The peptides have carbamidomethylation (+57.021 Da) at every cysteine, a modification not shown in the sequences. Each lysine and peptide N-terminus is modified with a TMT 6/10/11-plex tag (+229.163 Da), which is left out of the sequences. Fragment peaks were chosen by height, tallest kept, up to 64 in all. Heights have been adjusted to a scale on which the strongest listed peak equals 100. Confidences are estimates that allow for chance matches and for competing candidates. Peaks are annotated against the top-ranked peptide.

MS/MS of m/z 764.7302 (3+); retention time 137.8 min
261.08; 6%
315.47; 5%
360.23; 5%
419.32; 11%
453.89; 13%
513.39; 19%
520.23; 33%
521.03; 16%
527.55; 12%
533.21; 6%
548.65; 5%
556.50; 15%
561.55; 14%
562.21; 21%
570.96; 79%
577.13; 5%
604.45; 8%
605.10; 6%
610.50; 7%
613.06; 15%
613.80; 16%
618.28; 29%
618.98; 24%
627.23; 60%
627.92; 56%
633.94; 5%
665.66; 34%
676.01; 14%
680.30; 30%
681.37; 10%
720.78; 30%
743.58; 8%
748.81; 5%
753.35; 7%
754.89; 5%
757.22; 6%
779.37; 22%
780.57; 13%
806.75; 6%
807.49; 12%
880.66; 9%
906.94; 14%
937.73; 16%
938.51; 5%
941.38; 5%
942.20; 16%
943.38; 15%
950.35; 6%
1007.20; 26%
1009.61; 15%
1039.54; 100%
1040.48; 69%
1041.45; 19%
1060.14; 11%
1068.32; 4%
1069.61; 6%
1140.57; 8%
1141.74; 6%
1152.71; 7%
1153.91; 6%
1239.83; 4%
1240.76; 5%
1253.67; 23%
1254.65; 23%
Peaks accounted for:
419.32  y3
533.21  y4
680.30  y5
779.37  y6
1039.54  y8
520.23  y8++
1152.71  y9
453.89  b5++
527.55  b6++
1140.57  b7
570.96  b7++
1253.67  b8
627.23  b8++
676.01  b9++
757.22  b10++
806.75  b11++
880.66  b12++
937.73  b13++
618.28  b8-H2O++
681.37  y5 M+1
780.57  y6 M+1
1040.48  y8 M+1
1141.74  b7 M+1
Possible sequences:
- RNEYNFSLPYVFNPFR, very high, 99%
Calculated monoisotopic mass: 2291.1690 Da
Mass error: -0.1 ppm
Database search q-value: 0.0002
Taxon: Paratrimastix pyriformis
Neutral mass: 2291.169 Da
Order taken from the database: R1-N5, P14-R16

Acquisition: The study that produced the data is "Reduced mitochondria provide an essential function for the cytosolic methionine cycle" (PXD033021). This one is from Paratrimastix pyriformis. Sample details: material: cells; tmt channels: differential centrifugation subcellular fractions (LOPIT). Proteolysis: trypsin. Fragment spectra were generated by CID and measured on Orbitrap Fusion. The fragment scans are low resolution (about ±0.5 m/z).